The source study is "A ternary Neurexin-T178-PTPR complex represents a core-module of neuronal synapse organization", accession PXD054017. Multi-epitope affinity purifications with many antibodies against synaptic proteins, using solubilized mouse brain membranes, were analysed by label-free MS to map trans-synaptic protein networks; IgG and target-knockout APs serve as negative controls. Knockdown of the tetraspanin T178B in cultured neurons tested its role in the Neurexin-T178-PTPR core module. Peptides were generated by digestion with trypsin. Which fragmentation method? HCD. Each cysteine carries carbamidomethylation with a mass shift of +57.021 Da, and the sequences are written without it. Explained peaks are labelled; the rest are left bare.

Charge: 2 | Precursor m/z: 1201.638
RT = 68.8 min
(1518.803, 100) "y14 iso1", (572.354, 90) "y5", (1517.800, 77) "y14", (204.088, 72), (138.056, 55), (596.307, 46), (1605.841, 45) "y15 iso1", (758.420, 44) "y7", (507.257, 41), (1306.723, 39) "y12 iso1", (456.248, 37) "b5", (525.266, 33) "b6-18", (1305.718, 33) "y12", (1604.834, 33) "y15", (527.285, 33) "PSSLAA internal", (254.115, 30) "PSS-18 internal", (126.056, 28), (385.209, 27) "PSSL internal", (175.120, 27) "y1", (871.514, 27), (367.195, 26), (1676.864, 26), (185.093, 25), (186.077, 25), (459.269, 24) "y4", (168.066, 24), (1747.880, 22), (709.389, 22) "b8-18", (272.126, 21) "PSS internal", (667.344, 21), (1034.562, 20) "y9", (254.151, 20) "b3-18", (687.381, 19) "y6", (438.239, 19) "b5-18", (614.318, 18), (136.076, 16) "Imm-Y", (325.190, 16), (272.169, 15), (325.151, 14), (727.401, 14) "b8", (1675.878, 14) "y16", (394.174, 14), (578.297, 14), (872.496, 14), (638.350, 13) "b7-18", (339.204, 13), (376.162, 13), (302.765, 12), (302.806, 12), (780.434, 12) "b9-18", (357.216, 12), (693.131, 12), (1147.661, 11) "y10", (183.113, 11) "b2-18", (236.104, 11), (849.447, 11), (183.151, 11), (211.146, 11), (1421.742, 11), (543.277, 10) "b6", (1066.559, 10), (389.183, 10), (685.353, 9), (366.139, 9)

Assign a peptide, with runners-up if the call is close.
LSAPSSLAASPDGTLYIADLGNIR
Certainty: very strong

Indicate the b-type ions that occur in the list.
b5, b6 and b8.

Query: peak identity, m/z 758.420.
For m/z 758.420, the assignment is y7: the last 7 residues (ADLGNIR), charge 1+.